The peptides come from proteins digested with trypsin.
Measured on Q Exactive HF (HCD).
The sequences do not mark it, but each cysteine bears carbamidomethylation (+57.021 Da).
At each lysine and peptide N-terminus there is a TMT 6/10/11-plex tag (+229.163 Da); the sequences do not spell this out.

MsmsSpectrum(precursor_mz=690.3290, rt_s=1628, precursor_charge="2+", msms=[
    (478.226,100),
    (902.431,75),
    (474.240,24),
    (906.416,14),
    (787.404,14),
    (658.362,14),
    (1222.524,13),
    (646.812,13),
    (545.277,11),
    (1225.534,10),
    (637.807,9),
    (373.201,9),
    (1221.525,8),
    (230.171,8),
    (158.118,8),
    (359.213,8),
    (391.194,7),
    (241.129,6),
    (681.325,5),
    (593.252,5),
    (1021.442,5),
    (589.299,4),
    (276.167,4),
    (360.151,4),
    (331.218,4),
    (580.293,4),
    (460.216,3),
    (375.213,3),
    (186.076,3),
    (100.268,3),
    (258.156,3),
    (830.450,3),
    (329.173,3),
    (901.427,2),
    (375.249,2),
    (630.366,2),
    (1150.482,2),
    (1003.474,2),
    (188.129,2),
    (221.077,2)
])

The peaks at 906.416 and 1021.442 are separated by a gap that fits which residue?
Gap 115.026: aspartate (D), residue mass 115.027.

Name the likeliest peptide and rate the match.
EDALEDTRDS 0.99

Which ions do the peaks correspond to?
221.077,y2
478.226,y4
593.252,y5
906.416,y8
1021.442,y9
359.213,b1
474.240,b2
545.277,b3
658.362,b4
787.404,b5
902.431,b6
1003.474,b7
580.293,b8^2
637.807,b9^2
360.151,y3-NH3
460.216,y4-H2O
331.218,a1
630.366,a4
681.325,precursor-H2O^2
258.156,int(TR)
230.171,tag ion